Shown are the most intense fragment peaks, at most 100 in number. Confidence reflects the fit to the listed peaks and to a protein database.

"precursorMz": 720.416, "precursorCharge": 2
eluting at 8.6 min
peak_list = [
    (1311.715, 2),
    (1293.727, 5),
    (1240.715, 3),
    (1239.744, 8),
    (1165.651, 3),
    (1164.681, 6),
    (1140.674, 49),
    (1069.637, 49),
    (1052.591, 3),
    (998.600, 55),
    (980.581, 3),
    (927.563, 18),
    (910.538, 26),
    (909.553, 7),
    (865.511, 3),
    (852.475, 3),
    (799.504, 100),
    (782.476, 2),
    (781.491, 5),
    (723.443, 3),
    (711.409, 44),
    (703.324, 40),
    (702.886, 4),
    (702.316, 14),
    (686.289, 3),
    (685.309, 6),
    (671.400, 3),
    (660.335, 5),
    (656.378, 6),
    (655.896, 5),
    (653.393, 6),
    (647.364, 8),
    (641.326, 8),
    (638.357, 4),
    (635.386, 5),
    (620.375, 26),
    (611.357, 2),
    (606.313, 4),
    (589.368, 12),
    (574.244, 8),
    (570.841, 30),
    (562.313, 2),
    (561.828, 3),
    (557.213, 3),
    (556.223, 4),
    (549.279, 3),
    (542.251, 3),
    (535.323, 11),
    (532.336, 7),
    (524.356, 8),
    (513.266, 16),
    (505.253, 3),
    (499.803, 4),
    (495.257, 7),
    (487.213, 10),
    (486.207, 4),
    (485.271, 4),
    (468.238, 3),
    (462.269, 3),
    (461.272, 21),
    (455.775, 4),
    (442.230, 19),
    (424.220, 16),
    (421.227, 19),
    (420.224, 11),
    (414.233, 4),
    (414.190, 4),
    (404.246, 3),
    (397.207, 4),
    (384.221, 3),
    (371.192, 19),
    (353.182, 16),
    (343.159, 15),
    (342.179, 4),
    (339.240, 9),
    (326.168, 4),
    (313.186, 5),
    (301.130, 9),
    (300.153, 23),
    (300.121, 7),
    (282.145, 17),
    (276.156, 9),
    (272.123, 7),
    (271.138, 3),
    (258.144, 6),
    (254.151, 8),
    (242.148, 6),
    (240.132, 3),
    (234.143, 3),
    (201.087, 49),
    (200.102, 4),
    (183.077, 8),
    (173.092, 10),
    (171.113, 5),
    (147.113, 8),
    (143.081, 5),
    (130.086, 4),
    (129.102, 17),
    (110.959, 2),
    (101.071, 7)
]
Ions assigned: {"147.113": "y1 +K", "276.156": "y2 +E", "461.272": "y4 +GK", "589.368": "y5 +K", "799.504": "y7 +PL", "927.563": "y8 +Q", "998.600": "y9 +A", "499.803": "y9^2+", "1069.637": "y10 +A", "535.323": "y10^2+", "1140.674": "y11 +A", "570.841": "y11^2+", "1239.744": "y12 +V", "620.375": "y12^2+", "655.896": "y13^2+ +A", "201.087": "b2 +EA", "300.153": "b3 +V", "371.192": "b4 +A", "442.230": "b5 +A", "513.266": "b6 +A", "641.326": "b7 +Q", "1164.681": "b12", "1293.727": "b13 +E", "647.364": "b13^2+", "129.102": "y1-H2O", "130.086": "y1-NH3", "258.144": "y2-H2O", "781.491": "y7-H2O", "782.476": "y7-NH3", "909.553": "y8-H2O", "910.538": "y8-NH3", "455.775": "y8-NH3^2+", "980.581": "y9-H2O", "183.077": "b2-H2O", "282.145": "b3-H2O", "353.182": "b4-H2O", "424.220": "b5-H2O", "495.257": "b6-H2O", "638.357": "b13-H2O^2+", "173.092": "a2", "414.233": "a5", "485.271": "a6", "711.409": "precursor-H2O^2+", "143.081": "int. AA", "171.113": "int. AV", "200.102": "int. AQ", "242.148": "int. AVA", "313.186": "int. AVAA", "339.240": "int. PLK", "342.179": "int. AAAQ", "524.356": "int. PLKGK", "101.071": "immonium Q"}
Best match: EAVAAAQPLKGKEK, firm
Elemental formula: C63H110N18O20 | Calculated mass: 1438.8144 Da | Explained intensity: 75% | Backbone bonds with an ion: 11 of 13 | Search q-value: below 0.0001 | Protein: Thioredoxin domain (Amuc_1841, B2UN47) | Species: Akkermansia muciniphila | Measured neutral mass: 1438.817 Da | Residues whose order the peaks leave open: P8-L9, G11-K12

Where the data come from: Sample species: Akkermansia muciniphila ATCC BAA-835. Conditions of this sample: strain: MucT (ATCC BAA-835); material: cells; medium: basal medium; treatment: vehicle control; time: 12 h. Peptides were produced with trypsin as the protease. Fragment spectra were generated by HCD and measured on Orbitrap Exploris 480.